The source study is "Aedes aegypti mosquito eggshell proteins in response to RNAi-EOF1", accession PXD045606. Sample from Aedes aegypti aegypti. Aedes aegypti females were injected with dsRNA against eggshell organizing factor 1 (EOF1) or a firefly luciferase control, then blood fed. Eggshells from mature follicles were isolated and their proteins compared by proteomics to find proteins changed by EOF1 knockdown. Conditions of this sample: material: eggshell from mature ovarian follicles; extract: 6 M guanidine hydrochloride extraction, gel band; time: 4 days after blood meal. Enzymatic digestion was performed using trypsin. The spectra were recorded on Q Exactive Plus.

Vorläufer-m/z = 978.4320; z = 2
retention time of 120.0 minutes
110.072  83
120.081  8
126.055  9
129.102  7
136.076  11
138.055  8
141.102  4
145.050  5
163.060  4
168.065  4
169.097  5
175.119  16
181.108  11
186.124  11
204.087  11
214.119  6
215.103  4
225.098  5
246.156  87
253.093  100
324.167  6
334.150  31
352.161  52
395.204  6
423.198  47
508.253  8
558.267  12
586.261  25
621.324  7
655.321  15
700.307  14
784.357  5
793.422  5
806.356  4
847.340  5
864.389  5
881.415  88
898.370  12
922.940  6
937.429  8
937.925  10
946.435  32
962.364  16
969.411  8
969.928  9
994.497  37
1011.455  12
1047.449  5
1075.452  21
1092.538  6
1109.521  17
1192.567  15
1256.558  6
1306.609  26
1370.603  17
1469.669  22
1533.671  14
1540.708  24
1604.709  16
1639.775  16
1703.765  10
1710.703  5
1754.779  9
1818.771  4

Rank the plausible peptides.
HDVAYNM(ox)DIPEFFDAR - 99%

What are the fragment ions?
110.072 imm H, 120.081 imm F, 136.076 imm Y, 175.119 y(1), 215.103 internal-DV, 225.098 a(2), 246.156 y(2), 253.093 b(2), 324.167 a(3), 334.150 b(3)-H2O, 352.161 b(3), 395.204 a(4), 423.198 b(4), 508.253 y(4), 558.267 a(5), 586.261 b(5), 655.321 y(5), 700.307 b(6), 784.357 y(6), 847.340 b(7), 864.389 y(7)-NH3, 881.415 y(7), 898.370 b(8)-CH4SO, 946.435 prec-CH4SO²⁺, 962.364 b(8), 969.928 prec-NH3²⁺, 994.497 y(8), 1011.455 b(9)-CH4SO, 1047.449 a(9), 1075.452 b(9), 1109.521 y(9), 1192.567 y(10)-CH4SO, 1256.558 y(10), 1306.609 y(11)-CH4SO, 1370.603 y(11), 1469.669 y(12)-CH4SO, 1533.671 y(12), 1540.708 y(13)-CH4SO, 1604.709 y(13), 1639.775 y(14)-CH4SO, 1703.765 y(14), 1710.703 b(14)

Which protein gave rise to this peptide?
AAEL009642-PA (AaeL_AAEL009642, A0A1S4FMX1), residues 77 to 92 (other genes whose proteins hold it: 1).

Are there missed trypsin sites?
Missed sites: 0.

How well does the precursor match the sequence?
The error is -1.3 ppm relative to the theoretical m/z of 978.4333.

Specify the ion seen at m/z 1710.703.
That peak, m/z 1710.703, is b(14): the first 14 residues (HDVAYNMDIPEFFD), charge 1+.